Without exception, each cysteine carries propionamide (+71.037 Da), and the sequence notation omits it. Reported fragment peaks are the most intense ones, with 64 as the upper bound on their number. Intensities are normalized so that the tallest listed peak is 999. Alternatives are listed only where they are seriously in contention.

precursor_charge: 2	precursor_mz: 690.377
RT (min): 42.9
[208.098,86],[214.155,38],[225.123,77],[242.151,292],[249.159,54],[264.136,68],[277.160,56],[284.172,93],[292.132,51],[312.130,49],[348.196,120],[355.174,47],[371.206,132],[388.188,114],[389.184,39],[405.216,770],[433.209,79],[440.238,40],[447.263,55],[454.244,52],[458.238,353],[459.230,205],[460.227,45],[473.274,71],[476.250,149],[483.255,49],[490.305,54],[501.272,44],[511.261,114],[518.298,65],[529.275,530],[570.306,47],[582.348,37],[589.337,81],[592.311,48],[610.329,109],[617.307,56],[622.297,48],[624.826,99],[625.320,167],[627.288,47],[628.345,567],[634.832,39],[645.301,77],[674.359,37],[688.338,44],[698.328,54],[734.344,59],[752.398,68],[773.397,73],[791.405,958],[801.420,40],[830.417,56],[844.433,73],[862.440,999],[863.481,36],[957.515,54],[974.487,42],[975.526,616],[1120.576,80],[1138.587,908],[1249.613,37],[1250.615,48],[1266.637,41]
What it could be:
* IQYLAYVASSHK - very high, 99%
Mods: none
Calculated monoisotopic mass: 1378.7245 Da
Intensity explained: 83%
Cleavages seen: 11 of 11
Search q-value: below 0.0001
Taxon: Homo sapiens
Neutral mass: 1378.739 Da
Termini: one end was not made by the enzyme
Residues whose order the peaks leave open: none
Assignments: 214.155 = a2, 225.123 = b2-NH3, 242.151 = b2, 264.136 = int QY-CO, 284.172 = y2, 292.132 = int QY, 312.130 = int SSH, 371.206 = y3, 388.188 = b3-NH3, 405.216 = b3, 447.263 = int LAYV, 458.238 = y4, 476.250 = int QYLA, 490.305 = a4, 501.272 = b4-NH3, 511.261 = y5-H2O, 518.298 = b4, 529.275 = y5, 589.337 = b5, 610.329 = y6-H2O, 617.307 = b11++, 624.826 = y11-H2O++, 625.320 = y11-NH3++, 628.345 = y6, 752.398 = b6, 773.397 = y7-H2O, 791.405 = y7, 844.433 = y8-H2O, 862.440 = y8, 957.515 = y9-H2O, 975.526 = y9, 1120.576 = y10-H2O, 1138.587 = y10, 1249.613 = y11-NH3, 1250.615 = y11-NH3 iso1, 1266.637 = y11

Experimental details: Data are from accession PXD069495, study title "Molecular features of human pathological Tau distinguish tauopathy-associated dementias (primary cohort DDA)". Sample from Homo sapiens. Sample details: material: cerebral cortex; clinical group: Alzheimer disease; extract: sarkosyl-insoluble fraction. Digestion was done with trypsin. The measurements were made on timsTOF Pro.